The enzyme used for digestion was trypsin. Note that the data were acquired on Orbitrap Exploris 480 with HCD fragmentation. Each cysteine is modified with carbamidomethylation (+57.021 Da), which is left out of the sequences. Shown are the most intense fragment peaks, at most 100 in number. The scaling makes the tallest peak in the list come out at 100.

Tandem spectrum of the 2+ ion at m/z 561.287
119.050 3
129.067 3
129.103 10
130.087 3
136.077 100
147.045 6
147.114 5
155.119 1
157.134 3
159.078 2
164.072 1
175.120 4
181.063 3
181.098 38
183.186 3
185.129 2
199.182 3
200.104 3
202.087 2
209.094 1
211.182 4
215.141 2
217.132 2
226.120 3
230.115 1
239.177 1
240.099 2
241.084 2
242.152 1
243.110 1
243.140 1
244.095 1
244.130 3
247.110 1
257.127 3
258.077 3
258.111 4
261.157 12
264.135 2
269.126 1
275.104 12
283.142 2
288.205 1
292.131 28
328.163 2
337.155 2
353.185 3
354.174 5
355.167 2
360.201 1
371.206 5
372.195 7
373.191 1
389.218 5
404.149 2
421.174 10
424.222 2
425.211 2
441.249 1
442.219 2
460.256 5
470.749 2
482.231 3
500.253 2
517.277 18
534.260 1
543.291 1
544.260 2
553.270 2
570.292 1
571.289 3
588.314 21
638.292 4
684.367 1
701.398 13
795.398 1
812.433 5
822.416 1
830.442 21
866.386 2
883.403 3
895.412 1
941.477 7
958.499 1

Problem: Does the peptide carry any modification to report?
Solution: No modifications to list.

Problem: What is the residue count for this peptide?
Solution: Its length is 10 residues.

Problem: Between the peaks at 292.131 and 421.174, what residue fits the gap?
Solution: That is a gap of 129.043, so it matches glutamate (E) (residue mass 129.043).

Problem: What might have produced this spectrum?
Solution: YQELAGAQNK, probability 0.99

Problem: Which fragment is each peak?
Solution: imm Y 136.077, b2+ 292.131, y8+ 830.442, y6+ 588.314, y5+ 517.277, y7+ 701.398, y2+ 261.157, b2-NH3+ 275.104, b3+ 421.174, y1-H2O+ 129.103, y9-NH3+ 941.477, y3-NH3+ 372.195, y1+ 147.114, y3+ 389.218, y3-H2O+ 371.206, y8-H2O+ 812.433, y4+ 460.256, internal QE 258.111, internal LA-CO 157.134, internal AQ 200.104, y1-NH3+ 130.087, internal AG 129.067, y6-NH3+ 571.289, internal GAQ 257.127, y2-NH3+ 244.130, y9-H2O++ 470.749, internal AGAQ 328.163, a2+ 264.135, internal LA 185.129, b3-NH3+ 404.149, y5-NH3+ 500.253, internal QE-H2O 240.099, internal QN 243.110, y9+ 958.499, b4+ 534.260, y7-NH3+ 684.367, internal QE-CO 230.115, internal LAG 242.152

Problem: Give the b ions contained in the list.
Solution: b2, b3 and b4.

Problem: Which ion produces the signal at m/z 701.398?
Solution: The peak at m/z 701.398 comes from y7+, that is, the last 7 residues (LAGAQNK), charge 1+.

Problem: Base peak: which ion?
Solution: The ion at m/z 136.077 is imm Y, corresponding to the immonium ion of tyrosine.

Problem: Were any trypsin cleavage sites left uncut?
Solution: None.